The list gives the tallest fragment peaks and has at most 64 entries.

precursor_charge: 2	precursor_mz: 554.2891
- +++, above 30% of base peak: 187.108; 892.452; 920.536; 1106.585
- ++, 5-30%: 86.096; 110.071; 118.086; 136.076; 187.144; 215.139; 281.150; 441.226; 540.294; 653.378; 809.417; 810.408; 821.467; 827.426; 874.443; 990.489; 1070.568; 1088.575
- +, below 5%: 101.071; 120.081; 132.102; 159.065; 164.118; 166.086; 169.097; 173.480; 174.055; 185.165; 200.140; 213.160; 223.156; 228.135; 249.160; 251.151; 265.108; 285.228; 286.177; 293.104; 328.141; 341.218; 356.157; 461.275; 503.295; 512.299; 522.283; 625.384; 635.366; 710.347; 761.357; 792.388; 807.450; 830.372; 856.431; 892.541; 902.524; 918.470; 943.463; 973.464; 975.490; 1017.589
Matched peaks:
y1	118.086
y2	281.150
b2	228.135
b3	341.218
b8	827.426
b9	990.489
b7-H2O	710.347
b8-H2O	809.417
b9-NH3	973.464
a2	200.140
immonium L/I	86.096
immonium Y	136.076
Hits:
1) NLLENGSVYV	90%
Modified residues: none
Elemental formula: C49H78N12O17
Calculated monoisotopic mass: 1106.5608 Da
Mass error: +2.6 ppm
Intensity explained: 17%
Taxon: Homo sapiens
Residues whose order the peaks leave open: N1-L2, E4-V8

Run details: The sample originates from Homo sapiens. Experimental condition: run type: fraction series; strain: SK-N-MC expressing HLA-A*02:01; material: cells; health: Ewing sarcoma; treatment: untreated; extract: HLA class I peptides (bb7.2 immunoprecipitation); fraction: 3. No protease was added before measurement. The instrument was Orbitrap Fusion.